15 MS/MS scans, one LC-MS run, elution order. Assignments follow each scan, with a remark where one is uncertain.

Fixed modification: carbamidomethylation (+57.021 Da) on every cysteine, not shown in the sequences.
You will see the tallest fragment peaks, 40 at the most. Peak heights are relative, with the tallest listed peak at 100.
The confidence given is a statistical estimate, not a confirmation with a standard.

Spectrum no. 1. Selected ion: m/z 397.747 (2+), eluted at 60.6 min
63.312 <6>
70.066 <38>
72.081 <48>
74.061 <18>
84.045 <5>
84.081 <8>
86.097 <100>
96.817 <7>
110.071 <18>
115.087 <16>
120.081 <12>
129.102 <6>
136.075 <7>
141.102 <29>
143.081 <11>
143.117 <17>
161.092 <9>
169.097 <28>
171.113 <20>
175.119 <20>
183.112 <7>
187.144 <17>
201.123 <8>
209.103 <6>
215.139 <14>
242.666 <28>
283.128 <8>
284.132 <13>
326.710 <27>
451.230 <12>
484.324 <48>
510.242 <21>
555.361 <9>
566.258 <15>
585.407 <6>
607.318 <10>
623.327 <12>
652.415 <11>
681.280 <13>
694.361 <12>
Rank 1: AAPAPLVR - 95%
Modified residues: none
Matched intensity: 58%
Measured neutral mass: 793.479 Da
What each peak is: y1 = 175.119, y4 = 484.324, y4(2+) = 242.666, y5 = 555.361, y6 = 652.415, y6(2+) = 326.710, b2 = 143.081, a2 = 115.087, AP-CO internal = 141.102, AP internal = 169.097, P immonium = 70.066, V immonium = 72.081, L/I immonium = 86.097

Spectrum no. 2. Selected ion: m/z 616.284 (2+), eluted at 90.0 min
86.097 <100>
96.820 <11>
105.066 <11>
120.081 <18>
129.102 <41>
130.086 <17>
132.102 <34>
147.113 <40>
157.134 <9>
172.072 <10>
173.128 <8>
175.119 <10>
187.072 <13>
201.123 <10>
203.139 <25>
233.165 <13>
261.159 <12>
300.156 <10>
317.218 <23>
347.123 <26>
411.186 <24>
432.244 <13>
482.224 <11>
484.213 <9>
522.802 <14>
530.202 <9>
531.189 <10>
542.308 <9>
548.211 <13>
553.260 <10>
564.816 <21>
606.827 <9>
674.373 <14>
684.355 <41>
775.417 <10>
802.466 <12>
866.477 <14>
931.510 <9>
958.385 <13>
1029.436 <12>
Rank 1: GNAGM(ox)TPPTDAAI - 90%
Modified residues: oxidation on M5
Matched intensity: 45%
Measured neutral mass: 1230.553 Da
What each peak is: y1 = 132.102, y2 = 203.139, y7 = 684.355, b2 = 172.072, b6 = 548.211, b10 = 958.385, b11 = 1029.436, b6-CH4SO = 484.213, b6-H2O = 530.202, b6-NH3 = 531.189, PPTD internal = 411.186, PPTDA internal = 482.224, PPTDAA internal = 553.260, L/I immonium = 86.097

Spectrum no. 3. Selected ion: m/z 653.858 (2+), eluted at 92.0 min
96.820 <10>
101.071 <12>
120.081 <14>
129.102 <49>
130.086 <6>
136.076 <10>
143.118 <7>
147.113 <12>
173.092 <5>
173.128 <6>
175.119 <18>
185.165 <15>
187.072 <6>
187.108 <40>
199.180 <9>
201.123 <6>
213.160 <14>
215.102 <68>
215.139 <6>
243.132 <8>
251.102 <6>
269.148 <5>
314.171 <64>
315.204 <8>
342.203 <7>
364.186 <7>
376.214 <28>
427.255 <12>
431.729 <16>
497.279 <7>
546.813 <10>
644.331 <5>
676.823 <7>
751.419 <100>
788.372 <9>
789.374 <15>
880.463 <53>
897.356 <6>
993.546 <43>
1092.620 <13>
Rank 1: DVVIEPQTHLR - 99%
Modified residues: none
Matched intensity: 72%
Measured neutral mass: 1305.701 Da
What each peak is: y1 = 175.119, y6 = 751.419, y6(2+) = 376.214, y7 = 880.463, y8 = 993.546, y8(2+) = 497.279, y9 = 1092.620, y9(2+) = 546.813, b2 = 215.102, b3 = 314.171, b4 = 427.255, y7-H2O(2+) = 431.729, a2 = 187.108, VI-CO internal = 185.165, VI internal = 213.160, IE-CO internal = 215.139, IE internal = 243.132, VIE internal = 342.203, Q immonium = 101.071

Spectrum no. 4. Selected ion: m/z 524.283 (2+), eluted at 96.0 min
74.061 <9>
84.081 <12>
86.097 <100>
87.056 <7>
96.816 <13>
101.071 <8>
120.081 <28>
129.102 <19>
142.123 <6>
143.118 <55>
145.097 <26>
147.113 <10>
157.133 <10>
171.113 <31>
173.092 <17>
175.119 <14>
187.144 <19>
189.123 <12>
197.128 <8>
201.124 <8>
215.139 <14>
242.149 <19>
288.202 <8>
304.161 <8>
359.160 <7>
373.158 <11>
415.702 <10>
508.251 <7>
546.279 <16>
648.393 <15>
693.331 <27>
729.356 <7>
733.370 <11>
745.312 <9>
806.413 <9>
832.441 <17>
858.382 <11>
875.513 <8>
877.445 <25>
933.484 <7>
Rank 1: AVAINAGFER - 99%
Modified residues: none
Matched intensity: 50%
Measured neutral mass: 1046.551 Da
What each peak is: y1 = 175.119, y2 = 304.161, y4 = 508.251, y6 = 693.331, y7 = 806.413, y8 = 877.445, b2 = 171.113, b3 = 242.149, a2 = 143.118, L/I immonium = 86.097, N immonium = 87.056, F immonium = 120.081

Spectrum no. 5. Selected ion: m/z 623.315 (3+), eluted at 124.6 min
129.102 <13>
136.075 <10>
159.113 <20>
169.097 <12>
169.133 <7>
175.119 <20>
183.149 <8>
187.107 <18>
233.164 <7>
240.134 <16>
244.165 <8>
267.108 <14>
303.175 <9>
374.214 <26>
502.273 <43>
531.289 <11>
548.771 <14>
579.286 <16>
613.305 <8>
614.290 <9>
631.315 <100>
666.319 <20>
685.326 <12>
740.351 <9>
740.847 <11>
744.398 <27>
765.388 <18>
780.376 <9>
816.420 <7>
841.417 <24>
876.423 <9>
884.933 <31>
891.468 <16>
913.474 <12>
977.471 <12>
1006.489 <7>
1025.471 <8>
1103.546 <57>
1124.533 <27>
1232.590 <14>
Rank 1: VSALQHEPDFIEQAQR - 99%
Modified residues: none
Matched intensity: 79%
Measured neutral mass: 1866.923 Da
What each peak is: y1 = 175.119, y2 = 303.175, y3 = 374.214, y4 = 502.273, y5 = 631.315, y6 = 744.398, y7 = 891.468, y8 = 1006.489, y9 = 1103.546, y10 = 1232.590, y11(2+) = 685.326, y14(2+) = 841.417, y15(2+) = 884.933, b2 = 187.107, b7 = 765.388, b9 = 977.471, b10 = 1124.533, y5-H2O = 613.305, y5-NH3 = 614.290, y12-H2O(2+) = 740.351, y12-NH3(2+) = 740.847, y15-NH3(2+) = 876.423, b2-H2O = 169.097, b3-H2O = 240.134, a2 = 159.113, HE internal = 267.108

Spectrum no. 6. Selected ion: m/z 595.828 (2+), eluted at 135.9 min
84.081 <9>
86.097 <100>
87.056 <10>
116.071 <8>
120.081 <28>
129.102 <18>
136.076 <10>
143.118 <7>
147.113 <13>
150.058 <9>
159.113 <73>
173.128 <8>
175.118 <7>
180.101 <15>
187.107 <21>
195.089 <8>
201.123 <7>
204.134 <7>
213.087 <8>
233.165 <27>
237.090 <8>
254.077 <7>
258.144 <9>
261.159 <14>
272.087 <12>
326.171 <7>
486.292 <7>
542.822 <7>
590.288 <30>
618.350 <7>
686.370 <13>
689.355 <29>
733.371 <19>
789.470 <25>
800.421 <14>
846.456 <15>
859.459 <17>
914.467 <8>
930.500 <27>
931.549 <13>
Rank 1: LFAGLVGASEAR - 90%
Modified residues: none
Matched intensity: 41%
Measured neutral mass: 1189.641 Da
What each peak is: y1 = 175.118, y6 = 590.288, y7 = 689.355, y9 = 859.459, y10 = 930.500, b2 = 261.159, a2 = 233.165, L/I immonium = 86.097, F immonium = 120.081

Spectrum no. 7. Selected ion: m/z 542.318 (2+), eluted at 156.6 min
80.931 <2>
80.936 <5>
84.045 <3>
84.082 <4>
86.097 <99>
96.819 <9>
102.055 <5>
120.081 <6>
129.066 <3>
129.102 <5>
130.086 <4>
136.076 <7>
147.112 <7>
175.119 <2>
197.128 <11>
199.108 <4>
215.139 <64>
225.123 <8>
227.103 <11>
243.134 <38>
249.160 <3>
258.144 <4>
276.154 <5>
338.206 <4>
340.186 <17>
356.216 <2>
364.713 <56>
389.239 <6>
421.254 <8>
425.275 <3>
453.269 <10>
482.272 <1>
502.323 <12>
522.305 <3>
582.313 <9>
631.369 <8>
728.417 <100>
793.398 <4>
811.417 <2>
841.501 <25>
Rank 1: EILPELLEK - 99%
Modified residues: none
Matched intensity: 90%
Measured neutral mass: 1082.621 Da
What each peak is: y1 = 147.112, y2 = 276.154, y3 = 389.239, y4 = 502.323, y5 = 631.369, y6 = 728.417, y6(2+) = 364.713, y7 = 841.501, y7(2+) = 421.254, b2 = 243.134, b3 = 356.216, b4 = 453.269, b5 = 582.313, y1-H2O = 129.102, y1-NH3 = 130.086, y2-H2O = 258.144, b2-H2O = 225.123, b3-H2O = 338.206, a1 = 102.055, a2 = 215.139, a4 = 425.275, PE-CO internal = 199.108, PE internal = 227.103, LPE internal = 340.186, E-H2O immonium = 84.045, K-NH3 immonium = 84.082, L/I immonium = 86.097

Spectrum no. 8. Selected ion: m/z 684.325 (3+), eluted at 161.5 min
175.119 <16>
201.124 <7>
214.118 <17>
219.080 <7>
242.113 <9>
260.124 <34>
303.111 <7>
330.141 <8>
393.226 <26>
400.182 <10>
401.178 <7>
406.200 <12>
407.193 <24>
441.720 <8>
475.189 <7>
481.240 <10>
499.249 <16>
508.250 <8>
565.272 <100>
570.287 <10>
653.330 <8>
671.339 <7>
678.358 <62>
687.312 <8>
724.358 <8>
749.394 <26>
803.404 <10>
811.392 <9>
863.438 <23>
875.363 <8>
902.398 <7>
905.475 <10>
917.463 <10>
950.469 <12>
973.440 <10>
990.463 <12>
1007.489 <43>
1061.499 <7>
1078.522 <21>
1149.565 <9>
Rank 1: GPSSAVATACAAGSNAIGDAFR - 99%
Modified residues: only the fixed ones
Matched intensity: 75%
Measured neutral mass: 2049.953 Da
What each peak is: y1 = 175.119, y3 = 393.226, y4 = 508.250, y5 = 565.272, y6 = 678.358, y7 = 749.394, y8 = 863.438, y9 = 950.469, y10 = 1007.489, y11 = 1078.522, y12 = 1149.565, b3 = 242.113, b5 = 400.182, b6 = 499.249, b7 = 570.287, b8 = 671.339, b10 = 902.398, b11 = 973.440, y10-NH3 = 990.463, y11-NH3 = 1061.499, b6-H2O = 481.240, b8-H2O = 653.330, b9-H2O = 724.358, a3 = 214.118, ACA internal = 303.111, AGSN internal = 330.141

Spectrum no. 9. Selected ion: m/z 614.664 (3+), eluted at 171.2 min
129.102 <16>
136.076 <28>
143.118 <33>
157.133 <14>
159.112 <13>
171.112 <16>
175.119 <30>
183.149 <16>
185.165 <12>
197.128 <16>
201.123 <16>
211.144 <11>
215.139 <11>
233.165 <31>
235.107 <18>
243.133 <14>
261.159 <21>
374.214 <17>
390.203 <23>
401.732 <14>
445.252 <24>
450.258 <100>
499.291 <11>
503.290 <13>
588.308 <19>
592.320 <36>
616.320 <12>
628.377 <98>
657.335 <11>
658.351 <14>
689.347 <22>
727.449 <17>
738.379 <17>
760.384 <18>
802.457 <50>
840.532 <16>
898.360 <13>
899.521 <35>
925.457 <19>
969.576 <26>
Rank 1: LGATGVVDETPPLFAAAGR - 90%
Modified residues: none
Matched intensity: 46%
Measured neutral mass: 1840.970 Da
What each peak is: y1 = 175.119, y4 = 374.214, y5 = 445.252, y6 = 592.320, y8 = 802.457, y8(2+) = 401.732, y9(2+) = 450.258, b2 = 171.112, b6 = 499.291, b10-H2O = 925.457, a2 = 143.118, PL-CO internal = 183.149, PL internal = 211.144, LF-CO internal = 233.165, LF internal = 261.159

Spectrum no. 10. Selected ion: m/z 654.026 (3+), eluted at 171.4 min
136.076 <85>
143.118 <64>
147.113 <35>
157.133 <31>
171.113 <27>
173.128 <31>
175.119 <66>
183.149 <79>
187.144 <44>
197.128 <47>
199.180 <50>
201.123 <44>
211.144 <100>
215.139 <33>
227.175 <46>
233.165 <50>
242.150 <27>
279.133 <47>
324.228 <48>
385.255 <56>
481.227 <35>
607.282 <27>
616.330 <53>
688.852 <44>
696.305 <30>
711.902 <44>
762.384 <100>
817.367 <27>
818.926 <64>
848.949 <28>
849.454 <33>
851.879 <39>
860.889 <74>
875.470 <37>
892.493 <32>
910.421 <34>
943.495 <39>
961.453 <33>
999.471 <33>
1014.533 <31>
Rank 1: IPLIFAQYASNNDKPIR - 99%
Modified residues: none
Matched intensity: 49%
Measured neutral mass: 1959.056 Da
What each peak is: y1 = 175.119, y3 = 385.255, y8 = 943.495, y9 = 1014.533, y12(2+) = 688.852, y13(2+) = 762.384, y14(2+) = 818.926, y15(2+) = 875.470, y16(3+) = 616.330, b2 = 211.144, b3 = 324.228, a2 = 183.149, LI-CO internal = 199.180, LI internal = 227.175, Y immonium = 136.076

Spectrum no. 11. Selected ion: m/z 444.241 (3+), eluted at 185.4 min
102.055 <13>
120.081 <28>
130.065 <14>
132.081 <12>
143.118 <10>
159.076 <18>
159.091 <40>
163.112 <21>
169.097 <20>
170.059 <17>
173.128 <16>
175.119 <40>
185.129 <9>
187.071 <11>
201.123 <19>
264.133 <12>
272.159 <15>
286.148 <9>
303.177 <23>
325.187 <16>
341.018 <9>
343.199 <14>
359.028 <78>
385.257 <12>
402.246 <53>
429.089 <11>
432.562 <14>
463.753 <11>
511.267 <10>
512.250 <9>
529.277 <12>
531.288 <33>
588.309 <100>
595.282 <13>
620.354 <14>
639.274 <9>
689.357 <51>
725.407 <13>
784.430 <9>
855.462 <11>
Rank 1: WSLAALTGEVQR - 99%
Modified residues: none
Matched intensity: 61%
Measured neutral mass: 1329.701 Da
What each peak is: y1 = 175.119, y2 = 303.177, y3 = 402.246, y4 = 531.288, y5 = 588.309, y6 = 689.357, b5 = 529.277, y2-NH3 = 286.148, y7-H2O = 784.430, y8-H2O = 855.462, y9-H2O(2+) = 463.753, b5-H2O = 511.267, TG internal = 159.076, SL-CO internal = 173.128, LA internal = 185.129, GE internal = 187.071, SL internal = 201.123, SLA internal = 272.159, SLAA internal = 343.199, E immonium = 102.055, W immonium = 159.091

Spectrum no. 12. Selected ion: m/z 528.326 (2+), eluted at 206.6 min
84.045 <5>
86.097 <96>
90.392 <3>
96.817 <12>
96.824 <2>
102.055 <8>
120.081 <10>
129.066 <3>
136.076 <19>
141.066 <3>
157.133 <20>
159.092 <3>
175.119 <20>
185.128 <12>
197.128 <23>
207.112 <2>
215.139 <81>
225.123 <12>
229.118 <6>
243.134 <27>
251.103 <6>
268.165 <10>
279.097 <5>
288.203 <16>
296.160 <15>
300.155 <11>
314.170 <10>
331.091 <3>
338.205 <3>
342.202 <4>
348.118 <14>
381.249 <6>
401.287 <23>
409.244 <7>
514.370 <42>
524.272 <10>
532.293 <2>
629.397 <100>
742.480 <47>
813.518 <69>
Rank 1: ELALDLLLR - 99%
Modified residues: none
Matched intensity: 83%
Measured neutral mass: 1054.637 Da
What each peak is: y1 = 175.119, y2 = 288.203, y3 = 401.287, y4 = 514.370, y5 = 629.397, y6 = 742.480, y7 = 813.518, b2 = 243.134, b3 = 314.170, b2-H2O = 225.123, b3-H2O = 296.160, b4-H2O = 409.244, b5-H2O = 524.272, a1 = 102.055, a2 = 215.139, LA-CO internal = 157.133, LA internal = 185.128, LD internal = 229.118, ALD internal = 300.155, LDL internal = 342.202, E-H2O immonium = 84.045, L/I immonium = 86.097

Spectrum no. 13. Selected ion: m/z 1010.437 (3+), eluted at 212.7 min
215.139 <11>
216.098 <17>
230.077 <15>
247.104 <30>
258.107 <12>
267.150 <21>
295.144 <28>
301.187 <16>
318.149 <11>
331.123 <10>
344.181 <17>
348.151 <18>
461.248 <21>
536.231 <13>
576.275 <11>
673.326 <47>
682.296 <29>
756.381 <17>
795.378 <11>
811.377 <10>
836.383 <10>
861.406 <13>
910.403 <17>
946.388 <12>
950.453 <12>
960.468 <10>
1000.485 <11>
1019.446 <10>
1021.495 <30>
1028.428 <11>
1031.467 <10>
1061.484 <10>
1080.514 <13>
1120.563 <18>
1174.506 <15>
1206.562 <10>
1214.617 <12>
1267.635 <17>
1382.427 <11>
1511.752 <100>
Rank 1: VTEQEETEGLDIGEHGMEAYAGFSTTNN - 60%
Measured neutral mass: 3028.289 Da
What each peak is: y2 = 247.104, y3 = 348.151, y5 = 536.231, y11 = 1174.506, b8 = 946.388, b19(2+) = 1028.428, y2-NH3 = 230.077, y3-NH3 = 331.123, b19-H2O(2+) = 1019.446

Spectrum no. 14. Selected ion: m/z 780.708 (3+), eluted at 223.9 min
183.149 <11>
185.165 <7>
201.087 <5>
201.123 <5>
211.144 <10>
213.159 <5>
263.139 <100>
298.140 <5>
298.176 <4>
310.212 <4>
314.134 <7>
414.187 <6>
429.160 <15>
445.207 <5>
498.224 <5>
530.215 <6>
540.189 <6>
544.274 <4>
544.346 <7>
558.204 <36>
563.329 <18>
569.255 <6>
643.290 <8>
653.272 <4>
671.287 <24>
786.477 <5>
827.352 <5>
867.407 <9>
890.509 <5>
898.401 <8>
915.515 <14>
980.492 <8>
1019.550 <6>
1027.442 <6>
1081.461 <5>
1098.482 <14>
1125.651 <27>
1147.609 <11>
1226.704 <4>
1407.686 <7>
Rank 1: AEPEAASWNAAPLVPDTDEIPF - 90%
Modified residues: none
Matched intensity: 53%
Measured neutral mass: 2339.102 Da
What each peak is: y2 = 263.139, b2 = 201.087, b3 = 298.140, b5 = 498.224, b6 = 569.255, b10 = 1027.442, b11 = 1098.482, b14 = 1407.686, b11-NH3 = 1081.461, PLV internal = 310.212, PDT internal = 314.134, PDTD internal = 429.160, PDTDE internal = 558.204, PDTDEI internal = 671.287

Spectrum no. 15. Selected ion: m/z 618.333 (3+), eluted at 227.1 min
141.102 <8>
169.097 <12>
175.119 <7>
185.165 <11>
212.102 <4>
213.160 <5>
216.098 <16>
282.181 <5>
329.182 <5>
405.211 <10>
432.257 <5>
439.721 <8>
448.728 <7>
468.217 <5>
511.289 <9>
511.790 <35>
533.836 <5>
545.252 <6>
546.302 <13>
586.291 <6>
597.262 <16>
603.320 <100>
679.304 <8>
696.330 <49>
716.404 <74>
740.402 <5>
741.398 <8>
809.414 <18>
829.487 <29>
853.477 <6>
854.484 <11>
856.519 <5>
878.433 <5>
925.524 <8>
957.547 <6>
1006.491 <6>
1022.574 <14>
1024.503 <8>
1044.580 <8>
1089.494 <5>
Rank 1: NPNAAEVISQLIGNSGLR - 98%
Modified residues: none
Matched intensity: 70%
Measured neutral mass: 1851.977 Da
What each peak is: y1 = 175.119, y4 = 432.257, y5 = 546.302, y6 = 603.320, y7 = 716.404, y8 = 829.487, y9 = 957.547, y10 = 1044.580, b2 = 212.102, b5 = 468.217, b6 = 597.262, b7 = 696.330, b8 = 809.414, b10 = 1024.503, y6-NH3 = 586.291, b7-NH3 = 679.304, b9-H2O = 878.433, b10-H2O = 1006.491, VI-CO internal = 185.165, VI internal = 213.160, SQ internal = 216.098, ISQ internal = 329.182

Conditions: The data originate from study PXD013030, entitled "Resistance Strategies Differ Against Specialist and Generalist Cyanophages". Recorded for this sample: organism: Synechococcus; treatment: cyanophage infection. Proteolytic enzyme: trypsin. Spectra from Q Exactive, fragmentation method HCD.